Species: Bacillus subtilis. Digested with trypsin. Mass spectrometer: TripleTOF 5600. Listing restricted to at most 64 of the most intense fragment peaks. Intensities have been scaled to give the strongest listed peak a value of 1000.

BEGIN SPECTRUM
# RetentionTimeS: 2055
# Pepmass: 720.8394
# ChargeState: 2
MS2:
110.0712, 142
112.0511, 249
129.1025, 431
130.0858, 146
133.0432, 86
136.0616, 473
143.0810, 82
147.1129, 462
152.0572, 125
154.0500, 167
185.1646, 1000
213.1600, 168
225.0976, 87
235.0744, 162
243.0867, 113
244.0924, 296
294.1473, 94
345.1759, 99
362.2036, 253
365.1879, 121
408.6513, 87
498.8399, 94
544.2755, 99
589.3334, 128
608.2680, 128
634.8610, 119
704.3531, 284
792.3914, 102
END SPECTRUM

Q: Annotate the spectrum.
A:
129.1025 y1-H2O
130.0858 y1-NH3
147.1129 y1
185.1646 a2
213.1600 b2
294.1473 y2
365.1879 y3
544.2755 y5-CH4SO
608.2680 y5
792.3914 y7

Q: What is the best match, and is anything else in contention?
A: VISM[Oxidation]SDAINEAM[Oxidation]K
Assignment confidence: 0.99
Other contenders: none

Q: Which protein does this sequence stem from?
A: Acetoin:2,6-dichlorophenolindophenol oxidoreductase subunit beta (acoB, O34591), residues 4 to 16.

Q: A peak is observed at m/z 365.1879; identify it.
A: What appears at m/z 365.1879 is y3, namely the last 3 residues (AMK), charge 1+.

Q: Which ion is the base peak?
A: The signal at m/z 185.1646 corresponds to a2, namely the first 2 residues (VI), charge 1+, minus CO.

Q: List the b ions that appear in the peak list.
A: b2.